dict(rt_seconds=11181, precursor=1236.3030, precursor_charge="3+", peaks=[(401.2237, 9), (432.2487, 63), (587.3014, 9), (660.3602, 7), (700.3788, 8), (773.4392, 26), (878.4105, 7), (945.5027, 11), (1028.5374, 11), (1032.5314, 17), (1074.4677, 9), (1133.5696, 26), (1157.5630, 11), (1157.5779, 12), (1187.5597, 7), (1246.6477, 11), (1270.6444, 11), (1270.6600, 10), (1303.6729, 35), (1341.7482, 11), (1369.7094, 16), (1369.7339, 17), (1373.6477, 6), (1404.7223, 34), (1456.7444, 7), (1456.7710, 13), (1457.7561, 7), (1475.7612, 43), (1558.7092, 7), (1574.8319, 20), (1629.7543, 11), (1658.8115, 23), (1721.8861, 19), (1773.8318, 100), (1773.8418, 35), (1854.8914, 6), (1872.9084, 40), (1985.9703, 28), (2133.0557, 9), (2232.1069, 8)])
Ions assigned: 401.2237 (b3), 432.2487 (y4), 587.3014 (b4), 660.3602 (y6), 700.3788 (b5), 773.4392 (y7), 878.4105 (b15-H2O(2+)), 945.5027 (y9), 1028.5374 (b8), 1032.5314 (y10), 1133.5696 (y11), 1157.5779 (b9), 1246.6477 (y12), 1270.6600 (b10), 1303.6729 (y13), 1369.7339 (b11), 1404.7223 (y14), 1456.7710 (b12), 1457.7561 (y15-H2O), 1475.7612 (y15), 1574.8319 (y16), 1658.8115 (b14), 1721.8861 (y17), 1773.8418 (b15), 1854.8914 (b16-H2O), 1872.9084 (b16), 1985.9703 (b17), 2133.0557 (b18), 2232.1069 (b19)
Peptide matches:
1. (itraq4)-AGQWLGRDELVSSDDVLFVATGLTSGDILDGVTR, probability 0.99
Modifications: an iTRAQ 4-plex tag on the N-terminus | Elemental formula: C159[13C]3H260N43[15N]O55 | Calculated monoisotopic mass: 3705.8972 Da | Precursor mass error: -2.7 ppm | Share of listed intensity explained: 74% | Bond coverage: 23 of 33 | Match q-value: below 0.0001 | Protein's organism: Acidithiobacillus ferrooxidans | Measured neutral mass: 3705.887 Da | Order taken from the database: A1-Q3, G6-D8, S13-D14, G26-D27, L29-D30, G31-R34

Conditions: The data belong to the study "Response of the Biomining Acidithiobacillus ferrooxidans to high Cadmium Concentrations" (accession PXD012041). The sample comes from Acidithiobacillus ferrooxidans ATCC 53993. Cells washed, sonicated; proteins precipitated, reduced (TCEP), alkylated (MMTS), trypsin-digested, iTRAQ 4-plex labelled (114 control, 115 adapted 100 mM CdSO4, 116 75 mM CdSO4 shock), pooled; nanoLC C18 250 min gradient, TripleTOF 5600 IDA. The sample: strain: ATCC 53993; material: cells; itraq mix: control (114), adapted to 100 mM CdSO4 (115), 60 min shock in 75 mM CdSO4 (116). Protease used: trypsin. Recorded on TripleTOF 5600.